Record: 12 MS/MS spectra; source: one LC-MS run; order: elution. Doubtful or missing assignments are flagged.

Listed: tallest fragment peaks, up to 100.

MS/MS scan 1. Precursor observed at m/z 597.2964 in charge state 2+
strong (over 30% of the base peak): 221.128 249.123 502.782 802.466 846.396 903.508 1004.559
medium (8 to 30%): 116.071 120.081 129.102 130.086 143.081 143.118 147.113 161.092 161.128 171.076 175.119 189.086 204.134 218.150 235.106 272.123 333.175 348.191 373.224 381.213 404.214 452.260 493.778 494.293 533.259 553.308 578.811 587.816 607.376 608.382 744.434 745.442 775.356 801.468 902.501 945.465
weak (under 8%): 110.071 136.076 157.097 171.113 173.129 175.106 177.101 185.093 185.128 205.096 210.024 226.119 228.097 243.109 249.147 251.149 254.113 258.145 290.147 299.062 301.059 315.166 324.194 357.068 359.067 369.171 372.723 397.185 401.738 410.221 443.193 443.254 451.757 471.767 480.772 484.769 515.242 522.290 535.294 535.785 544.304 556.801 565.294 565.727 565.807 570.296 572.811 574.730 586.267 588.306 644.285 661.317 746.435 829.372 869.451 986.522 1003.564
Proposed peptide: TFVANQEAE[+57.0215]K, probability 40%; anything else, probability 60%
Precursor neutral mass: 1192.578 Da
Peak identities: 120.081 imm F | 129.102 y1-H2O | 130.086 y1-NH3 | 147.113 y1 | 221.128 a2 | 249.123 b2 | 315.166 y2-H2O | 333.175 y2 | 348.191 b3 | 404.214 y3 | 515.242 y4-H2O | 533.259 y4 | 644.285 y5-NH3 | 661.317 y5 | 775.356 y6 | 829.372 y7-NH3 | 846.396 y7 | 945.465 y8

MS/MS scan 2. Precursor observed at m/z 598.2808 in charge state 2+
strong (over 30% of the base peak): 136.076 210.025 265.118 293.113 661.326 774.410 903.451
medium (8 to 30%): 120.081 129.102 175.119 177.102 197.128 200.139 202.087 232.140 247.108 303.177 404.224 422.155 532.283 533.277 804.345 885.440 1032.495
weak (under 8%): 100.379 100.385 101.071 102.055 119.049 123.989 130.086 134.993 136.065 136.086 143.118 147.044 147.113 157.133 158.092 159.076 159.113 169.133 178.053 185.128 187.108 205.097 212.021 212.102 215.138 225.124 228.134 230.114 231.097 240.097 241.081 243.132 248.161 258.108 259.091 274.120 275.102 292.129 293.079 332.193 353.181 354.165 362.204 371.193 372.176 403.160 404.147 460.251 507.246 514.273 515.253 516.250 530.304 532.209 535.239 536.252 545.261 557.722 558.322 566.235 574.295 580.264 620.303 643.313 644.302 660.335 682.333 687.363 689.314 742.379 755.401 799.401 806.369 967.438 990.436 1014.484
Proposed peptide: YEELQ[+0.9840]QTAGR, probability 99%
Precursor mass error: -3.9 ppm | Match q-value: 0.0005 | Source protein: Keratin, type II cytoskeletal 5 (KRT5, P13647) | Location: 365-374 | Precursor neutral mass: 1194.547 Da
Peak identities: 101.071 imm Q | 102.055 imm E | 136.076 imm Y | 158.092 y1-NH3 | 175.119 y1 | 212.102 internal QT-H2O | 215.138 internal EL-CO | 225.124 internal EL-H2O | 230.114 internal QT | 231.097 internal EE-CO | 232.140 y2 | 241.081 internal EE-H2O | 243.132 internal EL | 258.108 internal Q[+0.9840]Q | 259.091 internal EE | 265.118 a2 | 275.102 b2-H2O | 293.113 b2 | 303.177 y3 | 354.165 internal EEL-H2O | 371.193 internal LQ[+0.9840]Q | 372.176 internal EEL | 404.147 b3-H2O | 404.224 y4 | 422.155 b3 | 507.246 a4 | 514.273 y5-H2O | 515.253 y5-NH3 | 532.283 y5 | 535.239 b4 | 643.313 y6-H2O | 644.302 y6-NH3 | 661.326 y6 | 774.410 y7 | 885.440 y8-H2O | 903.451 y8 | 1014.484 y9-H2O | 1032.495 y9

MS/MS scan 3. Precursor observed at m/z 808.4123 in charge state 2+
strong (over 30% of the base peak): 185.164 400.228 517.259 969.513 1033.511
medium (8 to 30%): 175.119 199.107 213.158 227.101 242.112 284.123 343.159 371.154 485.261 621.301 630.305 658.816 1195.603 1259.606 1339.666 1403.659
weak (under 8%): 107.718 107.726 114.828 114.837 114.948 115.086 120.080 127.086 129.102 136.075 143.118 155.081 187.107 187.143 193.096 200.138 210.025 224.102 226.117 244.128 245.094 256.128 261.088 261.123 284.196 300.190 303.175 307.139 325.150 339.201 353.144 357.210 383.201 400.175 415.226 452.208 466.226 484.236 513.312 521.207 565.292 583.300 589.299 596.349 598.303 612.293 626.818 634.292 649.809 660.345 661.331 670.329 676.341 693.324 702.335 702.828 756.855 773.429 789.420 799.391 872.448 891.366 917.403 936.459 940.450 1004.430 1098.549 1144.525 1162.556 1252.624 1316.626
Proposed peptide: LVSGPEPM[+15.9949]IM[+31.9898]IPQR, probability 90%
Precursor mass error: -0.6 ppm | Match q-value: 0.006 | Source protein: Major vault protein alpha (mvpA, P34118) | Location: 43-56 | Precursor neutral mass: 1614.810 Da
Peak identities: 127.086 internal GP-CO | 155.081 internal GP | 175.119 y1 | 185.164 a2 | 187.107 internal VS | 199.107 internal PE-CO | 213.158 b2 | 224.102 internal SGP-H2O | 226.117 internal PQ | 227.101 internal PE | 242.112 internal SGP | 244.128 internal VSG | 245.094 internal PM[+15.9949] | 261.123 internal M[+15.9949]I | 284.123 internal GPE | 300.190 b3 | 303.175 y2 | 339.201 b4-H2O | 357.210 b4 | 371.154 internal SGPE | 383.201 y3-NH3 | 400.228 y3 | 485.261 y8-CH4SO++ | 513.312 y4 | 517.259 y8++ | 521.207 internal PM[+15.9949]IM[+31.9898] | 565.292 b6-H2O | 583.300 b6 | 598.303 y10-CH4SO++ | 621.301 y10-H2O++ | 626.818 y11-CH4SO++ | 630.305 y10++ | 634.292 internal PM[+15.9949]IM[+31.9898]I | 649.809 y11-H2O++ | 658.816 y11++ | 670.329 y12-CH4SO++ | 676.341 y5 | 693.324 y12-H2O++ | 702.335 y12++ | 789.420 y6 | 936.459 y7 | 969.513 y8-CH4SO | 1033.511 y8 | 1098.549 y9-CH4SO | 1162.556 y9 | 1195.603 y10-CH4SO | 1252.624 y11-CH4SO | 1259.606 y10 | 1316.626 y11 | 1339.666 y12-CH4SO | 1403.659 y12

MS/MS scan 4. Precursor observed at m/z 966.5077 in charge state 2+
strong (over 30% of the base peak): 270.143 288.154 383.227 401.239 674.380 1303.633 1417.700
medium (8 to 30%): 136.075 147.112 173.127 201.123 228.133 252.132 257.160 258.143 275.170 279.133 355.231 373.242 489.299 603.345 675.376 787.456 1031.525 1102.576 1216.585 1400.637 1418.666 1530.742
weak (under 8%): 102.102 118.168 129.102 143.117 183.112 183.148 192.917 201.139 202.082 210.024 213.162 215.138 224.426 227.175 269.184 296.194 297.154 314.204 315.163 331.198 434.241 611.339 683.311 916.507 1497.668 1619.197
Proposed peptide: ISSILNSNADELANTIQK picked at isotope +1, probability 99%
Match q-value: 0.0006 | Source protein: L-type lectin-like domain-containing protein (DDB_G0271968, Q8T2J5) | Location: 516-533 | Precursor neutral mass: 1931.001 Da (M+1 peak)
Peak identities: 129.102 y1-H2O | 147.112 y1 | 173.127 a2 | 183.112 b2-H2O | 201.123 b2 | 202.082 internal NS | 215.138 internal TI | 227.175 internal IL | 228.133 internal LN | 257.160 y2-H2O | 258.143 y2-NH3 | 270.143 b3-H2O | 275.170 y2 | 288.154 b3 | 296.194 internal SIL-H2O | 297.154 internal LNS-H2O | 314.204 internal SIL | 315.163 internal LNS | 373.242 a4 | 383.227 b4-H2O | 401.239 b4 | 489.299 y4 | 603.345 y5 | 611.339 b6-NH3 | 674.380 y6 | 787.456 y7 | 916.507 y8 | 1031.525 y9 | 1102.576 y10 | 1303.633 y12 | 1417.700 y13

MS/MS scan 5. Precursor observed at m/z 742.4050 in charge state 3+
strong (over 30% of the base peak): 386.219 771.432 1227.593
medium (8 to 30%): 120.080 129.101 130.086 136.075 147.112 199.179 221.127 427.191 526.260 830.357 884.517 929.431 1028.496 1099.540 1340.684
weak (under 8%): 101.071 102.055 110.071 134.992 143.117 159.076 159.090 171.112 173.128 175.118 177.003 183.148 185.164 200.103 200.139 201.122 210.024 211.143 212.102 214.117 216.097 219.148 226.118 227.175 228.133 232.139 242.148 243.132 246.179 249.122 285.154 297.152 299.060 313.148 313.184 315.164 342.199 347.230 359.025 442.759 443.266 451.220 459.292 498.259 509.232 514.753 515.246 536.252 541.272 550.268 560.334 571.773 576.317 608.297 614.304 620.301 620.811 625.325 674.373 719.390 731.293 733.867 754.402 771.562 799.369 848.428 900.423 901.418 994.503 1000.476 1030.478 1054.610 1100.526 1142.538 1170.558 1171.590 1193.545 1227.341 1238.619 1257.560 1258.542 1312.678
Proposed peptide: TFETDHVVVAAGIIPNTNVVK picked at isotope +1, probability 99%
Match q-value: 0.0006 | Source protein: Apoptosis-inducing factor 1, mitochondrial (aif, Q9GRX6) | Location: 342-362 | Precursor neutral mass: 2224.193 Da (M+1 peak)
Peak identities: 102.055 imm E | 110.071 imm H | 120.080 imm F | 129.101 y1-H2O | 130.086 y1-NH3 | 143.117 internal VA-CO | 147.112 y1 | 171.112 internal VA | 173.128 y3++ | 183.148 internal IP-CO | 199.179 internal II-CO | 200.103 internal AAG | 211.143 internal IP | 212.102 internal PN | 214.117 internal NV | 216.097 internal NT | 221.127 a2 | 227.175 internal II | 242.148 internal VAA | 246.179 y2 | 249.122 b2 | 297.152 internal TNV-H2O | 313.148 internal PNT | 313.184 internal NVV | 315.164 internal TNV | 386.219 y7++ | 427.191 internal PNTN | 442.759 y8++ | 459.292 y4 | 514.753 b9++ | 526.260 internal PNTNV | 541.272 b10-H2O++ | 550.268 b10++ | 560.334 y5 | 614.304 b12++ | 625.325 internal PNTNVV | 674.373 y6 | 731.293 b6 | 754.402 y7-NH3 | 771.432 y7 | 830.357 b7 | 884.517 y8 | 929.431 b8 | 1028.496 b9 | 1054.610 y10 | 1099.540 b10 | 1170.558 b11 | 1227.593 b12 | 1312.678 a13 | 1340.684 b13

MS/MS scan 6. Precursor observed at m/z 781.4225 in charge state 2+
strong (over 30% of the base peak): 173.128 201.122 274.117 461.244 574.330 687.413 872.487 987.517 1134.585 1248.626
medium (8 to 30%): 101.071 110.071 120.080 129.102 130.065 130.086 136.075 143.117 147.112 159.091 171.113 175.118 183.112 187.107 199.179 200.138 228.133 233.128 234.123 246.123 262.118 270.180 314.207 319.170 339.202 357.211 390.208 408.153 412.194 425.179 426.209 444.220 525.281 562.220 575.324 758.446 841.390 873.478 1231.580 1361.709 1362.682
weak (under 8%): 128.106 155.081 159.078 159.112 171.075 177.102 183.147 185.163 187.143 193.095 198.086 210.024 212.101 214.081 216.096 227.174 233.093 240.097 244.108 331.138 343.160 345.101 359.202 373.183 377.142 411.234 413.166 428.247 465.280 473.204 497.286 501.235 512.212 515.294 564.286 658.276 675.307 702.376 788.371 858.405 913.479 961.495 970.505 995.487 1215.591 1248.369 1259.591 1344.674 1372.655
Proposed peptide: TVINFDNAIIAAGSR, probability 99%
Precursor mass error: +2.8 ppm | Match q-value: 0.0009 | Precursor neutral mass: 1560.830 Da
Peak identities: 120.080 imm F | 173.128 a2 | 175.118 y1 | 183.112 b2-H2O | 198.086 internal AGS-H2O | 199.179 internal II-CO | 200.138 internal IN-CO | 201.122 b2 | 216.096 internal AGS | 227.174 internal II | 228.133 internal IN | 234.123 internal NF-CO | 262.118 internal NF | 314.207 b3 | 319.170 y3 | 373.183 y4-NH3 | 377.142 internal NFD | 390.208 y4 | 428.247 b4 | 444.220 y5-NH3 | 461.244 y5 | 574.330 y6 | 687.413 y7 | 758.446 y8 | 872.487 y9 | 987.517 y10 | 1134.585 y11 | 1248.626 y12 | 1344.674 y13-NH3 | 1361.709 y13

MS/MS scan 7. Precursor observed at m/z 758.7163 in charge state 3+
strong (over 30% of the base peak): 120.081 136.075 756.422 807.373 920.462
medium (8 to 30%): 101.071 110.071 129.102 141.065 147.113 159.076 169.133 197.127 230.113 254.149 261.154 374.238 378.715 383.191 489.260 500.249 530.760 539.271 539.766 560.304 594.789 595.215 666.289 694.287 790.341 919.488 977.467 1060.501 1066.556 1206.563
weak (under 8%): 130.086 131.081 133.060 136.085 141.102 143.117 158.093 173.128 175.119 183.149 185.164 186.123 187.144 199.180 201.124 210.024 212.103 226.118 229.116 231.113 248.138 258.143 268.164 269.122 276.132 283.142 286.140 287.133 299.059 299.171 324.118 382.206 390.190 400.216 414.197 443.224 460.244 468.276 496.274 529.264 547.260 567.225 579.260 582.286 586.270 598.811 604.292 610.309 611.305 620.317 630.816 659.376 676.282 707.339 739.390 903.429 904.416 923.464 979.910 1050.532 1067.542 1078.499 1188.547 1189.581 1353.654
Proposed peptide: DNNNHVILGTQFYPVADLNK picked at isotope +2, probability 98%
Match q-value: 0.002 | Source protein: Eukaryotic translation initiation factor 3 subunit D (eif3d, Q554U9) | Location: 434-453 | Precursor neutral mass: 2273.127 Da (M+2 peak)
Peak identities: 101.071 imm Q | 110.071 imm H | 120.081 imm F | 129.102 y1-H2O | 130.086 y1-NH3 | 131.081 y2++ | 136.075 imm Y | 141.065 internal GT-H2O | 147.113 y1 | 159.076 internal GT | 169.133 internal PV-CO | 197.127 internal PV | 201.124 internal DL-CO | 212.103 internal TQ-H2O | 229.116 internal DL | 230.113 internal TQ | 248.138 internal QF-CO | 261.154 y2 | 268.164 internal PVA | 269.122 internal GTQ-H2O | 276.132 internal QF | 286.140 internal VAD | 287.133 internal GTQ | 374.238 y3 | 378.715 y7++ | 383.191 internal PVAD | 400.216 internal LGTQ | 414.197 internal ADLN | 460.244 y8++ | 489.260 y4 | 496.274 internal PVADL | 530.760 b10-H2O++ | 539.766 b10++ | 560.304 y5 | 567.225 a5 | 594.789 b11-H2O++ | 595.215 b5 | 659.376 y6 | 666.289 a6 | 676.282 b6-H2O | 694.287 b6 | 739.390 y7-NH3 | 756.422 y7 | 790.341 b7-NH3 | 807.373 b7 | 903.429 b8-NH3 | 919.488 y8 | 920.462 b8 | 977.467 b9 | 1060.501 b10-H2O | 1066.556 y9 | 1206.563 b11 | 1353.654 b12

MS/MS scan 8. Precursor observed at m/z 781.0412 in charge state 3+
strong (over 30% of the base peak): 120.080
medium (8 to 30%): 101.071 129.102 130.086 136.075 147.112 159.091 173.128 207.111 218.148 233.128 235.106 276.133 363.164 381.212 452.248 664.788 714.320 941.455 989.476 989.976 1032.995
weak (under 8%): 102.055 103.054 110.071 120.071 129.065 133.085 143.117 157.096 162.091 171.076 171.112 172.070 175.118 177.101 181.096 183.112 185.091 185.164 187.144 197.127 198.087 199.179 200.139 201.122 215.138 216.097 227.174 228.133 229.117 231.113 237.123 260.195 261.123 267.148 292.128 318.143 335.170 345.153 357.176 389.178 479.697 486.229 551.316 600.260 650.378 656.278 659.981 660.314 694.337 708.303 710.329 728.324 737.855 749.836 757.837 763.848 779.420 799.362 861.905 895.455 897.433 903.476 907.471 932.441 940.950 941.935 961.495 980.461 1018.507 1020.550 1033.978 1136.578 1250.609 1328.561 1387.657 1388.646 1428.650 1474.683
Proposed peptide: GAFSPSATFSHDDIQEVVAYAK picked at isotope +1, probability 99%
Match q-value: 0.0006 | Source protein: Beta-hexosaminidase subunit A1 (hexa1, P13723) | Location: 212-233 | Precursor neutral mass: 2340.102 Da (M+1 peak)
Peak identities: 101.071 a2 | 102.055 imm E | 110.071 imm H | 120.080 imm F | 129.065 b2 | 129.102 y1-H2O | 130.086 y1-NH3 | 136.075 imm Y | 143.117 internal VA-CO | 147.112 y1 | 157.096 internal SP-CO | 171.112 internal VA | 185.091 internal SP | 200.139 y2-H2O | 201.122 y2-NH3 | 207.111 internal FS-CO | 218.148 y2 | 229.117 internal DI | 235.106 internal FS | 276.133 b3 | 335.170 a4 | 345.153 b4-H2O | 357.176 internal DIQ | 363.164 b4 | 381.212 y3 | 452.248 y4 | 551.316 y5 | 650.378 y6 | 694.337 y12++ | 708.303 b14-H2O++ | 737.855 y13++ | 779.420 y7 | 861.905 y15++ | 897.433 y16++ | 907.471 y8 | 932.441 y17-NH3++ | 940.950 y17++ | 941.455 y17++ 13C | 980.461 b19++ | 989.476 y18++ | 989.976 y18++ 13C | 1020.550 y9 | 1032.995 y19++ | 1250.609 y11 | 1387.657 y12 | 1474.683 y13

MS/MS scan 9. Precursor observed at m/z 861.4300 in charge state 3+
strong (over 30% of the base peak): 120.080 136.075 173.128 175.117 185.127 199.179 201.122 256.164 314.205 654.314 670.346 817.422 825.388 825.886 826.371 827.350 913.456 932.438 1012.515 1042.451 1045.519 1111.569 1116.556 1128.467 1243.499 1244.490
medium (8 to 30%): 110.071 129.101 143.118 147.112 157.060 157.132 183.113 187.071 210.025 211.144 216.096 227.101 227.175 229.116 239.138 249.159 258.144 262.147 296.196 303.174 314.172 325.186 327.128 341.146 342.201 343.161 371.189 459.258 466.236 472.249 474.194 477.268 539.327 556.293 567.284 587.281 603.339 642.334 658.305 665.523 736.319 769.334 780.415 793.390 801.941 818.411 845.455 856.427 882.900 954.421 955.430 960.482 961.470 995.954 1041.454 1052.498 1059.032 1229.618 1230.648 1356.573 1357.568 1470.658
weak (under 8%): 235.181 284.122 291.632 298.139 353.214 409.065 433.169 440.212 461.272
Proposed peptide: LAALSDAGVDVVILDSSQGDSTYQR picked at isotope +2, probability 98%
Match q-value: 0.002 | Source protein: Inosine-5'-monophosphate dehydrogenase (impdh, Q54QQ0) | Location: 263-287 | Precursor neutral mass: 2581.268 Da (M+2 peak)
Peak identities: 136.075 imm Y | 157.132 a2 | 175.117 y1 | 185.127 b2 | 256.164 b3 | 303.174 y2 | 342.201 internal ILD | 343.161 internal DAGV | 371.189 internal GVDV | 466.236 y3 | 567.284 y4 | 642.334 b7 | 654.314 y5 | 769.334 y6 | 780.415 b9-H2O | 825.388 y15-H2O++ | 825.886 y15-NH3++ | 826.371 y7 | 882.900 y16-H2O++ | 913.456 b10 | 932.438 y17-H2O++ | 954.421 y8 | 955.430 y8 13C | 961.470 y18-NH3++ | 1012.515 b11 | 1041.454 y9 | 1042.451 y9 13C | 1111.569 b12 | 1128.467 y10 | 1243.499 y11 | 1356.573 y12 | 1357.568 y12 13C

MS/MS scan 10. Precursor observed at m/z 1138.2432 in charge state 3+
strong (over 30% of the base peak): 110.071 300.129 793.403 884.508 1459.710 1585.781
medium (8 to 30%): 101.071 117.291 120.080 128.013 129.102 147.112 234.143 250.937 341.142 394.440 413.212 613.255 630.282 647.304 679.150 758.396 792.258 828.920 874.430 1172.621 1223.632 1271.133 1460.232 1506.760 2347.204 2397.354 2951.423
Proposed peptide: NGQLYAINPEFGFFGVAPGTSASSNPNALAAISK picked at isotope +2, probability 90%
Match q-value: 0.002 | Source protein: Phosphoenolpyruvate carboxykinase [GTP], mitochondrial (pck2, Q869Z4) | Location: 341-374 | Precursor neutral mass: 3411.708 Da (M+2 peak)
Peak identities: 101.071 imm Q | 120.080 imm F | 129.102 y1-H2O | 147.112 y1 | 234.143 y2 | 300.129 b3 | 341.142 internal NPE | 413.212 b4 | 630.282 b6-NH3 | 647.304 b6 | 793.403 y17++ | 828.920 y18++ | 874.430 b8 | 884.508 y9 | 1172.621 y12 | 1585.781 y17

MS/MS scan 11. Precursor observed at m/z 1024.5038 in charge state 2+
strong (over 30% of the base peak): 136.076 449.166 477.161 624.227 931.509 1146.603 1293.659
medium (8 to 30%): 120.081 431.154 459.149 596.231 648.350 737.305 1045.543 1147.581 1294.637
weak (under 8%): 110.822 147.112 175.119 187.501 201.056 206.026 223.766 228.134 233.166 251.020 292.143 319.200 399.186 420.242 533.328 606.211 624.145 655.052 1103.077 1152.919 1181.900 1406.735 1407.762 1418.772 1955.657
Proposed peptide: QDSYFLFTNPSVDLTTAK picked at isotope +1, probability 95%
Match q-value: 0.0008 | Source protein: Phosphatidylinositol-3-phosphatase SAC1 (sac1, Q55AW9) | Location: 486-503 | Precursor neutral mass: 2046.993 Da (M+1 peak)
Peak identities: 120.081 imm F | 136.076 imm Y | 147.112 y1 | 319.200 y3 | 399.186 internal PSVD | 420.242 y4 | 477.161 b4-NH3 | 533.328 y5 | 624.227 b5-NH3 | 648.350 y6 | 737.305 b6-NH3 | 931.509 y9 | 1045.543 y10 | 1146.603 y11 | 1293.659 y12 | 1406.735 y13

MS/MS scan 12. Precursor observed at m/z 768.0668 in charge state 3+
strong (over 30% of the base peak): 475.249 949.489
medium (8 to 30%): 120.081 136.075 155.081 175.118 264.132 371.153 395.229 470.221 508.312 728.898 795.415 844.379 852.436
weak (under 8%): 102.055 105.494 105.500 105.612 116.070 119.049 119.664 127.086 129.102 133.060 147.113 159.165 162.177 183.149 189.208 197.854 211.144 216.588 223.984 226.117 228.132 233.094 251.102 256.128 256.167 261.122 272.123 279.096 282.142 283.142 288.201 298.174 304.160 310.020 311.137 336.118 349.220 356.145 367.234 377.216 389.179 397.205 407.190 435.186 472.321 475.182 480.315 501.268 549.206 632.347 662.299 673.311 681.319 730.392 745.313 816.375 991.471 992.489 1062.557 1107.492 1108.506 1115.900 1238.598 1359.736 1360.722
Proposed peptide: YDGVVFYPPSLLPGYC[+57.0215]AIIR picked at isotope +2, probability 99%
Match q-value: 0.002 | Source protein: Conditioned medium factor receptor 1 (cmfB, Q9U641) | Location: 282-301 | Precursor neutral mass: 2301.179 Da (M+2 peak)
Peak identities: 120.081 imm F | 127.086 internal PG-CO | 136.075 imm Y | 155.081 internal PG | 175.118 y1 | 183.149 internal LP-CO | 211.144 internal LP | 251.102 a2 | 261.122 internal YP | 264.132 internal PPS-H2O | 272.123 internal DGV | 279.096 b2 | 282.142 internal PPS | 283.142 internal FY-CO | 288.201 y2 | 298.174 internal PSL | 311.137 internal FY | 336.118 b3 | 395.229 internal PPSL | 407.190 a4 | 435.186 b4 | 472.321 y4 | 475.249 y8++ | 508.312 internal PPSLL | 549.206 internal PGYC[+57.0215]A | 632.347 y5 | 681.319 b6 | 728.898 y13++ | 795.415 y6 | 844.379 b7 | 852.436 y7 | 949.489 y8 | 1062.557 y9 | 1107.492 b10-H2O | 1238.598 b11 | 1359.736 y12

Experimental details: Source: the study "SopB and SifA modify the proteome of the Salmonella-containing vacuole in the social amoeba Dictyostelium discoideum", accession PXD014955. Species listed for the study: Dictyostelium discoideum and Salmonella enterica subsp. enterica serovar Typhimurium str. 14028S. Experimental condition: fraction: gel slice 5. The protease here was trypsin. Instrument: Q Exactive (fragmentation by HCD).